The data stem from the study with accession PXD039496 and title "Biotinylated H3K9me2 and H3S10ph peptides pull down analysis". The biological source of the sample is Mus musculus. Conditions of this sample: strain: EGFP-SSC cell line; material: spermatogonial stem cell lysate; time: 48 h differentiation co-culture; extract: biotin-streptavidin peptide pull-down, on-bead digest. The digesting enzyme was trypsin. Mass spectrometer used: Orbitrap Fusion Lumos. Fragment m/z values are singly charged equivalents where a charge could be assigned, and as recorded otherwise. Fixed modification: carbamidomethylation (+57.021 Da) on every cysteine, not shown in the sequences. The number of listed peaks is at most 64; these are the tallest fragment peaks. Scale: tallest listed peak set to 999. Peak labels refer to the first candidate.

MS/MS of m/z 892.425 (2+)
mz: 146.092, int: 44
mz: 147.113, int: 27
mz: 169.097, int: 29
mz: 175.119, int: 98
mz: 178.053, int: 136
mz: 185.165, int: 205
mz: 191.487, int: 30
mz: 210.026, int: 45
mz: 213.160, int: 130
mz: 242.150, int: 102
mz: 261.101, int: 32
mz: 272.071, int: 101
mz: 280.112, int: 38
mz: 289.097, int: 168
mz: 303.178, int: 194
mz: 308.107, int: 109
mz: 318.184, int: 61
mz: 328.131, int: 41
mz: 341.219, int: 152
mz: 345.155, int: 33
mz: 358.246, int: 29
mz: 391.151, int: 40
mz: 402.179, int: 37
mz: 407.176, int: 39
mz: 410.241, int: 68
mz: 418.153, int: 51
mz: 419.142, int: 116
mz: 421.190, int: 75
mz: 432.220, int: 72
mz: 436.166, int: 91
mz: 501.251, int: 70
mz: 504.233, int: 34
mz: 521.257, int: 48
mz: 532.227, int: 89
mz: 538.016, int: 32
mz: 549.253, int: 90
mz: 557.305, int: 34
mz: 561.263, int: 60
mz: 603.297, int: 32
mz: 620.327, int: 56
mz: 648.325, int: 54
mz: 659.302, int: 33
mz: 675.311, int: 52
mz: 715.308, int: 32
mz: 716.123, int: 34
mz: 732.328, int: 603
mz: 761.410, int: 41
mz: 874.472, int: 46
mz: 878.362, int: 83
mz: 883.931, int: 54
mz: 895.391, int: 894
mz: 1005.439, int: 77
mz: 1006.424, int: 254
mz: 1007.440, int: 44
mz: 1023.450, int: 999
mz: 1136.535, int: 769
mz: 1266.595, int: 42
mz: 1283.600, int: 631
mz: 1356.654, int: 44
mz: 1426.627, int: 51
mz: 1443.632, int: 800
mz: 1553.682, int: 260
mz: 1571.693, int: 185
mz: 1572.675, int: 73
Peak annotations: 175.119 (y1 +R), 303.178 (y2 +Q), 432.220 (y3 +E), 561.263 (y4 +E), 675.311 (y5 +N), 732.328 (y6 +G), 895.391 (y7 +Y), 1023.450 (y8 +Q), 1136.535 (y9 +I), 1283.600 (y10 +F), 1443.632 (y11 +C), 1571.693 (y12 +Q), 213.160 (b2 +VI), 341.219 (b3 +Q), 501.251 (b4 +C), 715.308 (y6-NH3), 878.362 (y7-NH3), 1005.439 (y8-H2O), 1006.424 (y8-NH3), 1553.682 (y12-H2O), 185.165 (a2), 242.150 (IQ internal), 261.101 (QC-CO internal), 280.112 (CF-CO internal), 289.097 (QC internal), 308.107 (CF internal), 402.179 (IQC internal), 421.190 (CFI internal), 436.166 (QCF internal), 549.253 (IQCF internal)
Plausible peptides:
* VIQCFIQYGNEEQR (confidence 99%)
Modifications: only the fixed ones
Molecular formula: C77H118N22O25S
Bonds covered: 12 of 13
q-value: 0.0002
From protein: Pumilio homolog 3 (Pum3, Q8BKS9)
Position in protein: 181-194
Measured neutral mass: 1782.835 Da
Order not shown by the fragments: V1-I2